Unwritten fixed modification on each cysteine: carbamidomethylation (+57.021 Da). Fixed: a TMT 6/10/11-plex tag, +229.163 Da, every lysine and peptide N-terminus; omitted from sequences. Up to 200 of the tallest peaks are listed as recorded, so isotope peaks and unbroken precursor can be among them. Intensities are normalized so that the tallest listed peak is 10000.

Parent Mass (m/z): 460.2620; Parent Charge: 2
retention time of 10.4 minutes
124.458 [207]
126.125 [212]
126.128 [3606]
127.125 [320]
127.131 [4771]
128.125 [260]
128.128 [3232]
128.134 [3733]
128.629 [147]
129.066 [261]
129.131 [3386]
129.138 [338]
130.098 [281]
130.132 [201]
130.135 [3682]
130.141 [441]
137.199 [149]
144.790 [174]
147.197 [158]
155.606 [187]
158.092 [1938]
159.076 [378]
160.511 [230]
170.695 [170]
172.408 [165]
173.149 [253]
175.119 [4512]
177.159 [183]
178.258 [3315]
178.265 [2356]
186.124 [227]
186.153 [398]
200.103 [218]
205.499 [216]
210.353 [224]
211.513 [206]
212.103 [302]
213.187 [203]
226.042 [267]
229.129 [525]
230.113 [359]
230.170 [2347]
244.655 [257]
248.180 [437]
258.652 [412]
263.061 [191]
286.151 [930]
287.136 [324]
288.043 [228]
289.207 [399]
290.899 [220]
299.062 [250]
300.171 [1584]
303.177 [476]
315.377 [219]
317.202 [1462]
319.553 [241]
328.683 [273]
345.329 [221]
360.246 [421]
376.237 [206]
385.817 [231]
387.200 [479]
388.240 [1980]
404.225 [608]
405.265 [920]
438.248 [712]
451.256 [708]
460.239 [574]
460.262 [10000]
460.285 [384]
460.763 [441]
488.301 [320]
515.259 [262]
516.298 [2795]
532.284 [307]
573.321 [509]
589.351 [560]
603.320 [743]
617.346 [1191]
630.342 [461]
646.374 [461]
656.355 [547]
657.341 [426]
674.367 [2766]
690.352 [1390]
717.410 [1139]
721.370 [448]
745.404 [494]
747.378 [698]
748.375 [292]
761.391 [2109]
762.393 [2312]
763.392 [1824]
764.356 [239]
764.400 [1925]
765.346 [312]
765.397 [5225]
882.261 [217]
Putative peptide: SAQTGAR
Probability correct: 0.99
Formula: C34[13C]4H67N12[15N]O13; Theoretical neutral mass: 918.5086 Da; Backbone bonds with an ion: 6 of 6; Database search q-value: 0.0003; Order not fixed by the main ion series: none
Fragment assignments: {"126.13": "tag reporter", "126.13": "tag reporter", "127.13": "tag reporter", "127.13": "tag reporter", "128.13": "tag reporter", "128.13": "tag reporter", "128.13": "tag reporter", "129.13": "tag reporter", "129.14": "tag reporter", "130.13": "tag reporter", "130.14": "tag reporter", "130.14": "tag reporter", "158.09": "y1-NH3", "175.12": "y1", "212.10": "int. TGA-H2O", "229.13": "y2-NH3", "230.11": "int. TGA", "230.17": "whole tag", "286.15": "y3-NH3", "287.14": "int. QTG", "289.21": "a1", "303.18": "y3", "317.20": "b1", "360.25": "a2", "387.20": "y4-NH3", "388.24": "b2", "404.23": "y4", "451.26": "precursor-H2O++", "460.26": "precursor++", "460.76": "precursor++ iso1", "488.30": "a3", "515.26": "y5-NH3", "516.30": "b3", "532.28": "y5", "589.35": "a4", "603.32": "y6", "617.35": "b4", "646.37": "a5", "656.36": "b5-H2O", "657.34": "b5-NH3", "674.37": "b5", "717.41": "a6", "745.40": "b6"}

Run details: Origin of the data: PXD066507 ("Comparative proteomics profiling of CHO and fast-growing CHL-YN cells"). Organism: Cricetulus griseus. Recorded for this sample: tmt channels: CHO-K1-IgG cells, CHL-YN-IgG cells, lung tissue (triplicates); fraction: 12. For digestion, trypsin was used. The measurements used Orbitrap Fusion Lumos as the mass spectrometer and HCD for fragmentation.